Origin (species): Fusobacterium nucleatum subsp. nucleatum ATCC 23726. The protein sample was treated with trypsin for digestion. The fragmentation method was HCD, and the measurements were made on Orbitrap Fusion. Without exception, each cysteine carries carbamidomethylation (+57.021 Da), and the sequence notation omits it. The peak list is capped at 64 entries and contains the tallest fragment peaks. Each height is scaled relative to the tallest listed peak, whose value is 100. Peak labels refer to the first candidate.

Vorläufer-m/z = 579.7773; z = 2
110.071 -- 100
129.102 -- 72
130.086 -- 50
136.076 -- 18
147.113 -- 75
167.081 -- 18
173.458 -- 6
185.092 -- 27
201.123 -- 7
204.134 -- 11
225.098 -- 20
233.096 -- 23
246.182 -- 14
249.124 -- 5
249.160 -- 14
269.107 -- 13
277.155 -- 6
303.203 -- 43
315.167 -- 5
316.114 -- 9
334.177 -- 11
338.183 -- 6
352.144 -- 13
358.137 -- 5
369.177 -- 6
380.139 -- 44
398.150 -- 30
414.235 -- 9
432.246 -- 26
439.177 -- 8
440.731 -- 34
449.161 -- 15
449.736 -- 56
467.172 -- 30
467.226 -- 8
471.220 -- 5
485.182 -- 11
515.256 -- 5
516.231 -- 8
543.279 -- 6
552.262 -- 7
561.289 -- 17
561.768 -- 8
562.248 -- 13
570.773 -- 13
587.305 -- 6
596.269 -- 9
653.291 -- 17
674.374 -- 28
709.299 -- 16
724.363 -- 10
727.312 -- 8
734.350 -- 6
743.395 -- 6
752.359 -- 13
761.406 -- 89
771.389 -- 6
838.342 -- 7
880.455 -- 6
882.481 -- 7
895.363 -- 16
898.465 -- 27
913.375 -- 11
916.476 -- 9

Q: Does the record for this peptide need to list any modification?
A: No reportable modification.

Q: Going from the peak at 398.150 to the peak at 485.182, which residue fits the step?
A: The observed gap, 87.032, agrees with the residue mass of serine (S), 87.032.

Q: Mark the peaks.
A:
| m/z | ion |
|---|---|
| 147.113 | y1 +K |
| 246.182 | y2 +V |
| 303.203 | y3 +G |
| 432.246 | y4 +E |
| 561.289 | y5 +E |
| 674.374 | y6 +L |
| 761.406 | y7 +S |
| 898.465 | y8 +H |
| 449.736 | y8^2 |
| 515.256 | y9^2 +M |
| 398.150 | b3 +EMH |
| 485.182 | b4 +S |
| 727.312 | b6 +LE |
| 913.375 | b8 +EG |
| 129.102 | y1-18 |
| 130.086 | y1-17 |
| 414.235 | y4-18 |
| 543.279 | y5-18 |
| 743.395 | y7-18 |
| 880.455 | y8-18 |
| 440.731 | y8-18^2 |
| 380.139 | b3-18 |
| 467.172 | b4-18 |
| 709.299 | b6-18 |
| 838.342 | b7-18 |
| 895.363 | b8-18 |
| 233.096 | a2 |
| 570.773 | precursor-18^2 |
| 201.123 | int(SL) |
| 225.098 | int(HS) |
| 269.107 | int(MH) |
| 316.114 | int(EEG) |
| 338.183 | int(HSL) |
| 467.226 | int(HSLE) |
| 110.071 | imm(H) |

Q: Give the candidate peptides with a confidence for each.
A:
1) EMHSLEEGVK, very high, 99%

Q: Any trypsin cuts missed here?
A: The peptide contains none.

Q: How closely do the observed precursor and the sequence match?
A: Using the theoretical m/z of 579.7766, one obtains an error of +1.2 ppm.